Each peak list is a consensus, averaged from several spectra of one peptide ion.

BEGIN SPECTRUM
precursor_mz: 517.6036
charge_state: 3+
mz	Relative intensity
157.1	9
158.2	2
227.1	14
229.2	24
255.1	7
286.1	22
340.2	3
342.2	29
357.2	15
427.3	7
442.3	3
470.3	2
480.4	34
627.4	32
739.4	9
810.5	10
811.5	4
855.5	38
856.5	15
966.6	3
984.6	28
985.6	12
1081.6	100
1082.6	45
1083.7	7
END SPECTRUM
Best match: LDGAIPEDLFHAPR
Confidence in the match: confident, 99%
Theoretical neutral mass: 1549.7889 Da; Bonds covered: 8 of 13
Ions assigned: 480.4 [y4] | 627.4 [y5] | 855.5 [y7] | 984.6 [y8] | 1081.6 [y9] | 229.2 [b2] | 357.2 [b4] | 470.3 [b5] | 811.5 [b8] | 157.1 [y1-H2O] | 255.1 [y2-NH3] | 966.6 [y8-H2O] | 442.3 [a5] | 286.1 [b3 or y7 3+] | 856.5 [y7 isotope] | 985.6 [y8 isotope] | 1082.6 [y9 isotope]

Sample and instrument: The origin of the sample is Zea mays. MS2 fragmentation method: HCD. Expect fragment mass errors of up to 0.5 m/z.